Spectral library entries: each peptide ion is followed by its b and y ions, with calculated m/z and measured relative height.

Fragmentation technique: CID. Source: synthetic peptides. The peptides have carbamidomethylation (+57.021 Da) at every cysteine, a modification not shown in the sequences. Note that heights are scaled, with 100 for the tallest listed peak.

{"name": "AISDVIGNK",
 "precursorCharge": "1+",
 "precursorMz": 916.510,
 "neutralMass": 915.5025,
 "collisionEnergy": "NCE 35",
 "mz_values": [261.1557,272.1605,318.1772,387.1874,431.2613,486.2558,530.3297,599.3399,645.3566,656.3614,732.3887,770.4043,845.4727],
 "intensity_values": [3.0,2.0,46.0,25.0,86.0,100.0,76.0,35.0,27.0,17.0,79.0,17.0,4.0],
 "annotation": ["y2","b3","y3","b4","y4","b5","y5","b6","y6","b7","y7","b8","y8"]}

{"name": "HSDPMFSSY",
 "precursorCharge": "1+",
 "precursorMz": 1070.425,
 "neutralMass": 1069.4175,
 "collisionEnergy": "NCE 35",
 "mz_values": [340.1252,437.1779,503.2137,568.2184,634.2542,715.2868,731.3069,802.3188,846.3339,889.3509,933.3658],
 "intensity_values": [5.0,1.0,6.0,12.0,1.0,36.0,100.0,26.0,17.0,25.0,3.0],
 "annotation": ["b3","b4","y4","b5","y5","b6","y6","b7","y7","b8","y8"]}

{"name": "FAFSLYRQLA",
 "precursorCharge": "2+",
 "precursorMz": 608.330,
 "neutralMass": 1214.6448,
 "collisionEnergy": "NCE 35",
 "mz_values": [203.1390,219.1128,331.1976,366.1812,425.7427,443.2345,453.2133,487.2987,499.2769,507.2638,534.7955,563.8058,566.2973,650.3621,729.3607,763.4461,850.4781,885.4617,997.5466,1013.5203,1068.5836],
 "intensity_values": [3.0,6.0,2.0,5.0,1.0,3.0,5.0,14.0,17.0,27.0,4.0,100.0,17.0,45.0,6.0,9.0,14.0,9.0,10.0,20.0,6.0],
 "annotation": ["y2","b2","y3","b3","y7²⁺","b7²⁺","b4","y4","y8²⁺","b8²⁺","y9²⁺","b9²⁺","b5","y5","b6","y6","y7","b7","y8","b8","y9"]}

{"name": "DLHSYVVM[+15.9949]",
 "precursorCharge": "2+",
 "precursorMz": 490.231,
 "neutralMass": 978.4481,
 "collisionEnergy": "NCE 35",
 "mz_values": [166.0532,265.1216,364.1901,366.1772,407.7083,432.7178,453.2092,614.2854,616.2725,715.3409,751.3444,814.4094],
 "intensity_values": [26.0,31.0,3.0,2.0,2.0,2.0,2.0,3.0,5.0,48.0,1.0,100.0],
 "annotation": ["y1","y2","y3","b3","b7²⁺","y7²⁺","b4","y5","b5","b6","y6","b7"]}

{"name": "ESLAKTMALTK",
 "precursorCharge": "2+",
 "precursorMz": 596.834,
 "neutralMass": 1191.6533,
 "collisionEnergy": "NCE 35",
 "mz_values": [248.1605,330.1660,361.2445,396.7360,401.2031,432.2816,488.7966,532.3126,563.3221,664.3698,792.4648,863.5019,945.5074,976.5859,1046.5551],
 "intensity_values": [27.3,9.1,9.1,18.2,9.1,27.3,63.6,90.9,18.2,100.0,72.7,63.6,18.2,9.1,18.2],
 "annotation": ["y2","b3","y3","y7²⁺","b4","y4","y9²⁺","y10²⁺","y5","y6","y7","y8","b9","y9","b10"]}

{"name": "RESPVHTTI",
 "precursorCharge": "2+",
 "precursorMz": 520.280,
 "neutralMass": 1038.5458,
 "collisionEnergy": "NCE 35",
 "mz_values": [233.1496,286.1510,334.1973,353.6852,373.1830,404.2090,454.7329,471.2562,569.3042,570.3246,667.3774,706.3631,807.4108],
 "intensity_values": [4.9,2.4,4.9,48.8,3.7,100.0,42.7,13.4,54.9,13.4,2.4,46.3,8.5],
 "annotation": ["y2","b2","y3","b6²⁺","b3","b7²⁺","b8²⁺","y4","b5","y5","y6","b6","b7"]}

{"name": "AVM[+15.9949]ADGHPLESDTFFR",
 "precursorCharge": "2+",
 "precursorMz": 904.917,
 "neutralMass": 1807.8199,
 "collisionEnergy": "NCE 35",
 "mz_values": [318.1482,469.2558,504.2122,556.2745,561.2337,570.3035,624.8040,653.3148,670.7930,685.3304,698.2927,710.8282,746.3468,772.3624,795.3454,819.8645,869.3987,1014.4891,1037.4720,1111.5419,1239.5310,1248.6007,1305.6222,1420.6492,1487.6471,1491.6863,1634.7156],
 "intensity_values": [2.0,2.0,3.0,1.0,1.0,24.0,1.0,8.0,14.0,3.0,31.0,2.0,3.0,15.0,1.0,15.0,3.0,3.0,7.0,100.0,12.0,7.0,17.0,4.0,1.0,4.0,2.0],
 "annotation": ["b3","y3","b5","y9²⁺","b6","y4","y10²⁺","y11²⁺","b13²⁺","y5","b7","y12²⁺","y13²⁺","y6","b8","y14²⁺","y15²⁺","y8","b10","y9","b12","y10","y11","y12","b14","y13","b15"]}

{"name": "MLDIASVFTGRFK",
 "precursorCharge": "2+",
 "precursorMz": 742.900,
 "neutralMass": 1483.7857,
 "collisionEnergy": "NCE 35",
 "mz_values": [245.1318,294.1812,360.1588,427.7478,450.2823,471.2638,473.2428,507.3038,544.2800,563.3244,596.3132,608.3515,620.8379,631.3120,669.8474,677.3799,730.3804,755.4199,854.4883,877.4488,941.5203,978.4965,1012.5574,1035.5179,1125.6415,1191.6190,1240.6685,1338.6875,1353.7526],
 "intensity_values": [5.0,4.0,40.0,4.0,4.0,8.0,8.0,30.0,15.0,38.0,11.0,82.0,44.0,7.0,13.0,27.0,10.0,92.0,41.0,8.0,100.0,3.0,84.0,2.0,13.0,13.0,21.0,19.0,1.0],
 "annotation": ["b2","y2","b3","y7²⁺","y3","y8²⁺","b4","y4","b5","y10²⁺","b11²⁺","y5","y11²⁺","b6","b12²⁺","y12²⁺","b7","y6","y7","b8","y8","b9","y9","b10","y10","b11","y11","b12","y12"]}

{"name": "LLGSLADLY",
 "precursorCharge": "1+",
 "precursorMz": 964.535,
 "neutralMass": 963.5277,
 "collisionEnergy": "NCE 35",
 "mz_values": [371.2289,481.2293,484.3130,555.3501,594.3134,670.3770,681.3454,738.3668,783.4611,851.4509],
 "intensity_values": [3.2,4.2,7.4,10.5,6.3,63.1,3.2,26.3,100.0,1.1],
 "annotation": ["b4","y4","b5","b6","y5","b7","y6","y7","b8","y8"]}

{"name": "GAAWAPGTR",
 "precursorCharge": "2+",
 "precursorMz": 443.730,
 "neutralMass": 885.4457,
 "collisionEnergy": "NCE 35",
 "mz_values": [129.0659,200.1030,333.1881,344.1823,379.7008,386.1823,415.2194,430.2408,457.2194,501.2780,554.2722,687.3573,712.3413,758.3944],
 "intensity_values": [2.0,11.0,2.0,15.0,63.0,49.0,1.0,100.0,62.0,92.0,2.0,36.0,2.0,6.0],
 "annotation": ["b2","b3","y3","y6²⁺","y7²⁺","b4","y8²⁺","y4","b5","y5","b6","y6","b8","y7"]}

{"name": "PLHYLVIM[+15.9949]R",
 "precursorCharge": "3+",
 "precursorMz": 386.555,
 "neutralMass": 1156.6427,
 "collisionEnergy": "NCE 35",
 "mz_values": [175.1190,211.1441,218.1228,256.1368,267.6570,312.6788,322.1544,324.1991,348.2030,362.2130,405.7307,418.7551,435.2384,474.2602,492.2728,511.2664,530.8022,534.3068,624.3504,647.3909,723.4188],
 "intensity_values": [5.7,1.1,15.9,8.0,12.5,52.3,26.1,4.5,76.1,30.7,6.8,2.3,96.6,3.4,4.5,35.2,20.5,100.0,39.8,5.7,13.6],
 "annotation": ["y1","b2","y3²⁺","b4²⁺","y4²⁺","b5²⁺","y2","y5²⁺","b3","b6²⁺","y6²⁺","b7²⁺","y3","y7²⁺","b8²⁺","b4","y8²⁺","y4","b5","y5","b6"]}

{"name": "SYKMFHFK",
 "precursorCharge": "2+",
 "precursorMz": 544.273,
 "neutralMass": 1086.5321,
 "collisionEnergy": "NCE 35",
 "mz_values": [251.1026,294.1812,379.1976,397.6863,419.2256,431.2401,471.2206,500.7573,510.2381,578.3085,657.3065,709.3490,794.3654,837.4440,941.4338],
 "intensity_values": [4.9,19.5,4.9,7.3,80.5,14.6,14.6,26.8,26.8,39.0,12.2,100.0,48.8,58.5,34.2],
 "annotation": ["b2","y2","b3","b6²⁺","y6²⁺","y3","b7²⁺","y7²⁺","b4","y4","b5","y5","b6","y6","b7"]}